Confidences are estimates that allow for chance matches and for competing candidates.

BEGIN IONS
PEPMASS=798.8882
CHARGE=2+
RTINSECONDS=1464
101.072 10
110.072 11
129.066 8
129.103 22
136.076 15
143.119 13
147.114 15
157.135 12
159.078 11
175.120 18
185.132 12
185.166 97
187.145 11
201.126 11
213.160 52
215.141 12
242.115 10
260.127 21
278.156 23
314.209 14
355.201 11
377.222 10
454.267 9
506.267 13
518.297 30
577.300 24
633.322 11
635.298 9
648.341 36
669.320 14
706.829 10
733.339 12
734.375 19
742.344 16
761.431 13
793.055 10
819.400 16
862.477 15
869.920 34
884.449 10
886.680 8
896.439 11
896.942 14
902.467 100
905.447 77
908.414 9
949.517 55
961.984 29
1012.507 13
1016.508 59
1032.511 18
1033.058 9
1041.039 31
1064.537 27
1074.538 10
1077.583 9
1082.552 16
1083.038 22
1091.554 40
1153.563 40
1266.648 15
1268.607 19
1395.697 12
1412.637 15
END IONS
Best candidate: IAGSGM(ox)DSTIAAEVMK - firm
Calculated mass: 1595.7535 Da
Mass error: +5.2 ppm
Cleavages seen: 13 of 15
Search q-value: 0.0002
Measured neutral mass: 1595.762 Da
Order not shown by the fragments: G3-S4, G5-M6
Fragment assignments: 129.10 y1-H2O, 147.11 y1, 157.14 a2, 185.13 b2, 278.16 y2, 377.22 y3, 506.27 y4, 577.30 y5, 648.34 y6, 669.32 y13-H2O 2+, 706.83 y14 2+, 733.34 y15-H2O 2+, 742.34 y15 2+, 761.43 y7, 862.48 y8, 949.52 y9, 1064.54 y10, 1268.61 y12, 1412.64 y14
Likely co-fragmented peptide: VLTGTIATNQELHNPATDTLER (3+, m/z 798.75): 175.12 y1, 213.16 b2, 314.21 b3, 518.30 y4, 633.32 y5, 734.38 y6, 902.47 y8, 1016.51 y9, 1153.56 y10, 1266.65 y11, 1395.70 y12

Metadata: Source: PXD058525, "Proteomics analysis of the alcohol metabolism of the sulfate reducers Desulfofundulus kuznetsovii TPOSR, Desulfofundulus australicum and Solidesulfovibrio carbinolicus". Experimental condition: material: cells; genotype: wild type; treatment: electron donor: ethanol; dose: 20 mM; medium: sulfate basal medium with cobalt and vitamin B12; time: mid-exponential phase. The proteins underwent trypsin digestion. The mass spectrometer used was Orbitrap Exploris 480, with HCD as the fragmentation method.